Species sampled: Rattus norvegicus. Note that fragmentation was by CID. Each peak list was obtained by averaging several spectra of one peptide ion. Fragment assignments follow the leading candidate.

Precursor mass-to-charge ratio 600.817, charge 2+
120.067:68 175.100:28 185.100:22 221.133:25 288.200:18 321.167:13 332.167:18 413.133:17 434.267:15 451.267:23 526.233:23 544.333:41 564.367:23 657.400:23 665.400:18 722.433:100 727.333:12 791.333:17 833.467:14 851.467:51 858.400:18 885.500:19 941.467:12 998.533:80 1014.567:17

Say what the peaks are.
332.17: b3-H2O
451.27: y3
665.40: y5
722.43: y6
833.47: y7-H2O
851.47: y7
998.53: y8

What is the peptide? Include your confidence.
#1 TTFEGTILYR | 0.99